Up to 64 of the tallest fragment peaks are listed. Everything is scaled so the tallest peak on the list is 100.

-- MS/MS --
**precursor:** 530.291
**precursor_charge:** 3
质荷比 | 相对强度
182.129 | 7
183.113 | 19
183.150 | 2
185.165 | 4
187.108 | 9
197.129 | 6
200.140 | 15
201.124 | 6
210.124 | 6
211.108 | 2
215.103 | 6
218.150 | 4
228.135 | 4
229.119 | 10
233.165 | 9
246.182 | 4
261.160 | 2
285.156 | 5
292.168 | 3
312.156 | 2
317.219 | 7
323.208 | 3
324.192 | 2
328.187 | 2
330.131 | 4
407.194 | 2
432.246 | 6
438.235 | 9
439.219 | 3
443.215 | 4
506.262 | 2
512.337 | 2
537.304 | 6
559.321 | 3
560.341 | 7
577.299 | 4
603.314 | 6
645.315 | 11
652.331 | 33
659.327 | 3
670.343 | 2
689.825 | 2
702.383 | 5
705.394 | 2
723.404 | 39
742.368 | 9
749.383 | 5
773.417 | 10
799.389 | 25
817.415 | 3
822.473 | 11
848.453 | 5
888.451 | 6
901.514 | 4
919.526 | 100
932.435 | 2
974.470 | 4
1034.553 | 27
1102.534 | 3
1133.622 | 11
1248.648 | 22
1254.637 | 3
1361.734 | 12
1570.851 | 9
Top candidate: QVLDVDPVYKDVAK
Certainty: firm
Chemical formula: C72H117N17O23 | Theoretical neutral mass: 1587.8508 Da | Backbone bonds with an ion: 11 of 13 | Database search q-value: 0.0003 | Protein: Fatty acid synthase subunit alpha (FAS2, P19097) | Measured neutral mass: 1587.851 Da | Stretches of unproven order: Q1-V2, A13-K14
Peaks accounted for:
ion	m/z
y8	919.53
y6	723.40
b6-H2O	652.33
y9	1034.55
y11	1248.65
a2	200.14
y12	1361.73
y7	822.47
y10	1133.62
int(LD)	229.12
int(DV-CO)	187.11
b4-H2O	438.24
y3	317.22
y5	560.34
y4	432.25
int(DV)	215.10
b5-H2O	537.30
b2-H2O	210.12
int(PVYKD)	603.31
int(PV)	197.13
y2-NH3	201.12
b8-H2O	848.45
b7-H2O	749.38
int(PVYKDV)	702.38
b2	228.14
y2	218.15
int(DVD)	330.13
y8-H2O	901.51
int(LDVD)	443.22
b11-H2O	1254.64
b3-H2O	323.21
int(YK)	292.17
b4-NH3	439.22
int(VYKD)	506.26
b6	670.34
y6-H2O	705.39
b2-NH3	211.11
int(VLD)	328.19
b3-NH3	324.19
int(VDP)	312.16
int(YKD)	407.19

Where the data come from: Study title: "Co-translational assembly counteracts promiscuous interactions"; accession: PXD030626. Sample origin: Saccharomyces cerevisiae. Sample details: material: affinity pull-down eluate. The sample was digested using trypsin. Source instrument: Orbitrap Fusion Lumos. Multiply charged fragments may be listed at their singly charged m/z, since the data were charge-deconvoluted.